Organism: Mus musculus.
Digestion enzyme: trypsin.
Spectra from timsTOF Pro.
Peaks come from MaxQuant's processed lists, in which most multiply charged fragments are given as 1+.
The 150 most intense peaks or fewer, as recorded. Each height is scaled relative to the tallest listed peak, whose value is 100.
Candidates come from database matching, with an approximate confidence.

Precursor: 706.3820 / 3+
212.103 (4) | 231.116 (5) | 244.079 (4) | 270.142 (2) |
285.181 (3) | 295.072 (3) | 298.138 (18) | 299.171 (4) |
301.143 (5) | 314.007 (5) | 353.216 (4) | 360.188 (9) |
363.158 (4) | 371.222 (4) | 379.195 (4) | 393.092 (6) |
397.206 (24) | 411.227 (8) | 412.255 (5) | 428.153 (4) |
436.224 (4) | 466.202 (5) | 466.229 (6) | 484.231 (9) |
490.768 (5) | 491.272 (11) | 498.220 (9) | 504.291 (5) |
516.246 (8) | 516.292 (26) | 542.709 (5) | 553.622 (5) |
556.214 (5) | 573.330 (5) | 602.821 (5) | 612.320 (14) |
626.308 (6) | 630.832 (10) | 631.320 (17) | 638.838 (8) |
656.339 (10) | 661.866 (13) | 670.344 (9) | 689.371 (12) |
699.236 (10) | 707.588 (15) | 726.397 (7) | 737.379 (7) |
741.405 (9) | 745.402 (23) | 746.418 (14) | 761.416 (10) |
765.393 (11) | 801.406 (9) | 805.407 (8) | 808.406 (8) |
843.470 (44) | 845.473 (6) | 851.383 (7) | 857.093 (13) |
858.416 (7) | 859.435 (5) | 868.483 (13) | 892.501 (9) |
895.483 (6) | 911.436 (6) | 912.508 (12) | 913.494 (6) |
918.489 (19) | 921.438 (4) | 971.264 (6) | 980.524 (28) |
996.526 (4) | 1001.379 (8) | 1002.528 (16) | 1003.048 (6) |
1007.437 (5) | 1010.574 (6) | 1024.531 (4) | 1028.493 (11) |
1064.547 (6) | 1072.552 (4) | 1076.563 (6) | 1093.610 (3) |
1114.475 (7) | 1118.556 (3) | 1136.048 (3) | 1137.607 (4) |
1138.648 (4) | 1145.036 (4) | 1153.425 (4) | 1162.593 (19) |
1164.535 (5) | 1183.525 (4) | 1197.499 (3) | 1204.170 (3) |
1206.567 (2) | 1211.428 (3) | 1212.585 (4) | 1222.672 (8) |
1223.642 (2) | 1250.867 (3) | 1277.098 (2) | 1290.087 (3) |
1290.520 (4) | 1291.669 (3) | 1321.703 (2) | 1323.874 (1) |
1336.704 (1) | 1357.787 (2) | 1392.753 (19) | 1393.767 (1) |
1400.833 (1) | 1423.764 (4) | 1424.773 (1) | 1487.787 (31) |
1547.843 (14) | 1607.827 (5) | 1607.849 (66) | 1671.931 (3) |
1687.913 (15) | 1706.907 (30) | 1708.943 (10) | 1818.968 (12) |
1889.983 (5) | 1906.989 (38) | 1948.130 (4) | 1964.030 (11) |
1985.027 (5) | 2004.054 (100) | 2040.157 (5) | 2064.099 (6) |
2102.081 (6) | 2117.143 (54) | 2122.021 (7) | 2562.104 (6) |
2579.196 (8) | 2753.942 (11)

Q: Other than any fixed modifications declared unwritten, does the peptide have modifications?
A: None to report.

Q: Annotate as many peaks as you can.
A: y5 at 516.292 | y6 at 631.320 | y8 at 843.470 | y9 at 980.524 | y9++ at 490.768 | y10 at 1093.610 | y11 at 1222.672 | y12 at 1321.703 | y13 at 1392.753 | y15 at 1607.849 | y16 at 1706.907 | y17++ at 918.489 | y18 at 1906.989 | y19 at 2004.054 | y19++ at 1002.528 | b4 at 411.227 | b9 at 895.483 | b10 at 1024.531 | b11 at 1137.607 | y7-H2O at 726.397 | y10-NH3 at 1076.563 | y11-H2O++ at 602.821 | y17-NH3 at 1818.968 | y18-NH3 at 1889.983 | p at 2117.143 | internal PAE at 298.138 | internal QAV at 299.171 | internal PAEV at 397.206 | y13 iso1 at 1393.767

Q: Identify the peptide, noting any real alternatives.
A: LPAEVSQAVELHVLDVAGNR (0.99)

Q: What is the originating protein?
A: Leucine-rich repeat-containing protein 1 (Lrrc1, Q80VQ1), residues 350 to 369.

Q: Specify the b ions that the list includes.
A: b4, b9, b10 and b11.

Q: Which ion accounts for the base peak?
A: The ion y19 accounts for m/z 2004.054: the last 19 residues (PAEVSQAVELHVLDVAGNR), charge 1+.

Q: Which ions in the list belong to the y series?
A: y5, y6, y8, y9, y10, y11, y12, y13, y15, y16, y17, y18 and y19.